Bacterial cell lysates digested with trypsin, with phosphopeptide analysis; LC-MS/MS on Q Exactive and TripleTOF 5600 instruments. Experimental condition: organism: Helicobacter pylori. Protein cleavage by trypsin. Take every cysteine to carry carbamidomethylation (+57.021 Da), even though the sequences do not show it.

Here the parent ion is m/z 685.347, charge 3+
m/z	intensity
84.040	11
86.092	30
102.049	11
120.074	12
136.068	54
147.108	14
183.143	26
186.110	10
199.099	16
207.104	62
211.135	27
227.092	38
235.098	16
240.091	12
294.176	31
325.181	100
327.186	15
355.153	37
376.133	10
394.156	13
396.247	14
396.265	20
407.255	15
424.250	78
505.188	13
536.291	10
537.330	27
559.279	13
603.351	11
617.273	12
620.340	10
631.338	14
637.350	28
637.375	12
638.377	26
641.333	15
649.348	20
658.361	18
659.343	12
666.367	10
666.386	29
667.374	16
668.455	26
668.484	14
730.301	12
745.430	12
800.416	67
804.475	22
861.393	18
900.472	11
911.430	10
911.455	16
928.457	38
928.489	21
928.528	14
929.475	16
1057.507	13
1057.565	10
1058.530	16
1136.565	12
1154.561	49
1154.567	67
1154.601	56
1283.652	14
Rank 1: AYPLNVLEPEQYTELFK
How sure: 0.99
Calculated monoisotopic mass: 2053.0408 Da
Explained intensity: 29%
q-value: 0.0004
Peak assignments: int. PLNV = 424.25, y6 = 800.42, y9 = 1154.57, y2 = 294.18, y5 = 637.35, y7 = 928.49, b6 = 658.36, y7-NH3 = 911.46, b6-NH3 = 641.33, y3 = 407.26, int. YTE = 394.16, y8 = 1057.51, b5 = 559.28, y9-H2O = 1136.57, b8 = 900.47, y5-NH3 = 620.34